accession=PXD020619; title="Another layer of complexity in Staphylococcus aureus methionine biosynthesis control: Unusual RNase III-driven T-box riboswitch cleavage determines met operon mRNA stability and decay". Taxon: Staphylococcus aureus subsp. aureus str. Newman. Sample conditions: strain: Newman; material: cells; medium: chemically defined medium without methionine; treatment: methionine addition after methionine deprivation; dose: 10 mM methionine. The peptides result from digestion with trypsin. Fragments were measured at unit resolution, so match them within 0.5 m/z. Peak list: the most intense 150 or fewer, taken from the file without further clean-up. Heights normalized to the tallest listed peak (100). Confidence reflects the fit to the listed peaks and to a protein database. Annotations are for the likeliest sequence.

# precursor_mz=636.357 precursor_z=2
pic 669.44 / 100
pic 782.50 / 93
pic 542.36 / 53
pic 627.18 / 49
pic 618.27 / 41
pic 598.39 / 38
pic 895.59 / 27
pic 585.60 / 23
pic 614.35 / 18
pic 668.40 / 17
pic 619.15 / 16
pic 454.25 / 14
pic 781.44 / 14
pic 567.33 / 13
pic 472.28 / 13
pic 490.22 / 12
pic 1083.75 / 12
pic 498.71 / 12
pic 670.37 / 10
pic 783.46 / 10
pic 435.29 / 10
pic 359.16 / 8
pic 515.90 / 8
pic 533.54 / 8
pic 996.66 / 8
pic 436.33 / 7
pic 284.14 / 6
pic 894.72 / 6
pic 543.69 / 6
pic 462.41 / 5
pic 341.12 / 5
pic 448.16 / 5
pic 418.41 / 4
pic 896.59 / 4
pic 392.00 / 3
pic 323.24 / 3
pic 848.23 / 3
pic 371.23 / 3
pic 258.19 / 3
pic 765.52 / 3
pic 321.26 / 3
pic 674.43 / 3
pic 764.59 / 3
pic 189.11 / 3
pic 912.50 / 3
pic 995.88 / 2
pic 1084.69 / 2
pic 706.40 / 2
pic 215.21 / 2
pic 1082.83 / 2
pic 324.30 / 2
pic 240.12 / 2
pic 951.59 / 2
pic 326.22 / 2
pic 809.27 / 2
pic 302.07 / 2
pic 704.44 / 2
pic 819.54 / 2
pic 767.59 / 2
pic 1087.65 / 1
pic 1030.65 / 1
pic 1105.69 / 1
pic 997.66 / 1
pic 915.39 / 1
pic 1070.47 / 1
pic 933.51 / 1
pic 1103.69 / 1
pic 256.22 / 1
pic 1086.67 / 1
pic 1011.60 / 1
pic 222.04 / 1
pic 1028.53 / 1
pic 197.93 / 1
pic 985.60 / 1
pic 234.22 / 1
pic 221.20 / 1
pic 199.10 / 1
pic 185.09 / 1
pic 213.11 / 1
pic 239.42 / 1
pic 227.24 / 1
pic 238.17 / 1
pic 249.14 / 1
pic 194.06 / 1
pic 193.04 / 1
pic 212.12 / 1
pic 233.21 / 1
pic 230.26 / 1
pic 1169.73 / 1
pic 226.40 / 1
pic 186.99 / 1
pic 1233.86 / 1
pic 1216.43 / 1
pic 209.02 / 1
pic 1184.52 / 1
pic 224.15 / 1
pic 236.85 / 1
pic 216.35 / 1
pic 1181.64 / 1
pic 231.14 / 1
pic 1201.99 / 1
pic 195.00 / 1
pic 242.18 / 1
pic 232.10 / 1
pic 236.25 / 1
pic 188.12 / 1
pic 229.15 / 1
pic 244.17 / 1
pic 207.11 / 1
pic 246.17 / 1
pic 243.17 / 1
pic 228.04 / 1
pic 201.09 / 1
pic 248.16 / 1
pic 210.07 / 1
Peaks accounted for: b2 189.11, b3-18 258.19, y2 321.26, b4-18 359.16, y6^2 392.00, y3-17 418.41, y3 435.29, b5-18 472.28, b5 490.22, y8^2 498.71, y9^2 542.36, y4 598.39, p-18^2 627.18, y5 669.44, y5 13C 670.37, b7 674.43, y6-18 764.59, y6-17 765.52, y6 782.50, y6 13C 783.46, y7 895.59, y7 13C 896.59, y8 996.66, y8 13C 997.66, y9 1083.75, y9 13C 1084.69
Sequence: TSSTLIAYNK[Label:13C(6)15N(2)]R[Label:13C(6)15N(4)] - high, 99%
Mods: a heavy SILAC label on K10 and a heavy SILAC label on R11
Monoisotopic mass: 1270.7000 Da
Explained intensity: 64%
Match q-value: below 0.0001
Protein's organism: Staphylococcus aureus